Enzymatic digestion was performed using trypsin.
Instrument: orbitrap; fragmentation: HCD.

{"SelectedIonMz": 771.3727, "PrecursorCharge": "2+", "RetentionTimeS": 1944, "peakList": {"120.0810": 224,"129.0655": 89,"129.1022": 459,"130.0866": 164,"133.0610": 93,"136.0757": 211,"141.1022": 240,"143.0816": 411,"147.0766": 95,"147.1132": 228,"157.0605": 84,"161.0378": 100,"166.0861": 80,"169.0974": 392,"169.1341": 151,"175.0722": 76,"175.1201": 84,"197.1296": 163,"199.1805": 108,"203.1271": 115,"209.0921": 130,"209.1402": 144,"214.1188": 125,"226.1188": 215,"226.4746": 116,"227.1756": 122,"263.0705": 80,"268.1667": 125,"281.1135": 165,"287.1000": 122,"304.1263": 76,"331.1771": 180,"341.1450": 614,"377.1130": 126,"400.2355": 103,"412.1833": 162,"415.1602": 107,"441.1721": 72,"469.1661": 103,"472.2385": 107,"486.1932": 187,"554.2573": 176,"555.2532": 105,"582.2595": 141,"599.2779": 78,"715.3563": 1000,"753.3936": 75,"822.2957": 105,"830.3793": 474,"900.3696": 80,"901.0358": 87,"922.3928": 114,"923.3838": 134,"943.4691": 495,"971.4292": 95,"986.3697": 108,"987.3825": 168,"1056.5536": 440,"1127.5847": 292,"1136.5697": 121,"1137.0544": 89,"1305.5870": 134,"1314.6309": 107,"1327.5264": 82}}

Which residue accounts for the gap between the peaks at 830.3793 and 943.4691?
The match is leucine or isoleucine (L/I): gap 113.0898, residue mass 113.0841.

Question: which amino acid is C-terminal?
R, arginine.

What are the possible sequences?
DGNQALIDPMSPQR 0.99

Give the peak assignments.
y1 at 175.1201, y3 at 400.2355, y6 at 715.3563, y7 at 830.3793, y8 at 943.4691, y8(2+) at 472.2385, y9 at 1056.5536, y10 at 1127.5847, b3 at 287.1000, b4 at 415.1602, b5 at 486.1932, b6 at 599.2779, b5-NH3 at 469.1661, b6-NH3 at 582.2595

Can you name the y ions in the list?
y1, y3, y6, y7, y8, y9 and y10.